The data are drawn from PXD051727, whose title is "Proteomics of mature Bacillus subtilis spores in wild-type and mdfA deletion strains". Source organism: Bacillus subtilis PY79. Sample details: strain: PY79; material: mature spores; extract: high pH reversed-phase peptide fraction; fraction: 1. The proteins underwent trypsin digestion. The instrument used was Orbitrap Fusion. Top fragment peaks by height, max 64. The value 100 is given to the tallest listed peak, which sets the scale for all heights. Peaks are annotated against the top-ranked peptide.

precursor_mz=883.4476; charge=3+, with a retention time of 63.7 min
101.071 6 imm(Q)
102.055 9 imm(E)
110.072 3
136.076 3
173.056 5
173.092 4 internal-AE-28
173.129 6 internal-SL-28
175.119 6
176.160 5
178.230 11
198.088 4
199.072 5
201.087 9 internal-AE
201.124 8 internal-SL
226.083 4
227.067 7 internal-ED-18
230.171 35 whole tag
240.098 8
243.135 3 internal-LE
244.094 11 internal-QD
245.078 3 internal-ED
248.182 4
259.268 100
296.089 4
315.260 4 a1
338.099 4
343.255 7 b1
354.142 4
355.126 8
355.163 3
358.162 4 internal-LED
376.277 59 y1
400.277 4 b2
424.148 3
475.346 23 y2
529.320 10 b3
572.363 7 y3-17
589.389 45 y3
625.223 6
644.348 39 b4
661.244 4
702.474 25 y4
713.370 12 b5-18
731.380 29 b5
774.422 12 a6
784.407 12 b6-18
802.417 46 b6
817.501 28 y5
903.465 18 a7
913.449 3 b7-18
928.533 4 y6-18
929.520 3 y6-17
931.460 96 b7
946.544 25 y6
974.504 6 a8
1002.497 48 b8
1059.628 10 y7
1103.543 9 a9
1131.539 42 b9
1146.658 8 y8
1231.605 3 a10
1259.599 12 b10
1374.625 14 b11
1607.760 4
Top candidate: [TMT6plex]-LGEDSAEAEQDQSLEDINVK[TMT6plex] (0.99)
Calculated monoisotopic mass: 2647.3230 Da
Intensity explained: 80%
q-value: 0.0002
Protein's organism: Bacillus subtilis
Observed mass: 2647.321 Da
Stretches of unproven order: none